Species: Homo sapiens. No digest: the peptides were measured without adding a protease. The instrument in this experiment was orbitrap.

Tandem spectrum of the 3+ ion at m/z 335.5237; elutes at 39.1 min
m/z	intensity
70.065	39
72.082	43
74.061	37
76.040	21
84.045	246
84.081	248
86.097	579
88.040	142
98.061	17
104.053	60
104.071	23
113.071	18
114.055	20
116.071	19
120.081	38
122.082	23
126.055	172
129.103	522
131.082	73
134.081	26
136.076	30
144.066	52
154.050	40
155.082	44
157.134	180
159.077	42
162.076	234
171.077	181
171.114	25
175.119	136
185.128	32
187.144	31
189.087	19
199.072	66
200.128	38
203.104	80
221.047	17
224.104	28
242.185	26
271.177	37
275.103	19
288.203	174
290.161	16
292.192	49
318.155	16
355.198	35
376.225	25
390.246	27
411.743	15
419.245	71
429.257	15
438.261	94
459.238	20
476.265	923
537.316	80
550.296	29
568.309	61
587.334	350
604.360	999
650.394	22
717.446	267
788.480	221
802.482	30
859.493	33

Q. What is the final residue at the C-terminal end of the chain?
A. Arginine, i.e. R.

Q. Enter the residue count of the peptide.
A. Residue count: 9.

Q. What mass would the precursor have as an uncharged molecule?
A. 1003.549 Da, from (m/z − 1.00728) × 3.

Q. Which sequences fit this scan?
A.
  ESAIKGMIR	0.99

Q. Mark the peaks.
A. 604.360: y5, 476.265: y4, 86.097: immonium L/I, 587.334: y5-NH3, 717.446: y6, 84.081: immonium K-NH3, 84.045: immonium E-H2O, 788.480: y7, 157.134: internal AI-CO, 288.203: y2, 175.119: y1, 438.261: y8²⁺, 131.082: internal SA-CO, 419.245: y3, 199.072: b2-H2O, 568.309: b6-H2O, 104.053: immonium M, 159.077: internal SA, 271.177: y2-NH3, 185.128: internal AI, 242.185: internal IK, 459.238: y4-NH3, 189.087: a2, 429.257: y8-H2O²⁺

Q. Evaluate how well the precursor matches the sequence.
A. The deviation from the calculated m/z of 335.5234 is +0.8 ppm.

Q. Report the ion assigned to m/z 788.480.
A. The m/z 788.480 peak is y7, meaning the last 7 residues (AIKGMIR), charge 1+.

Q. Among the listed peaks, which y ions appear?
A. y1, y2, y3, y4, y5, y6, y7 and y8.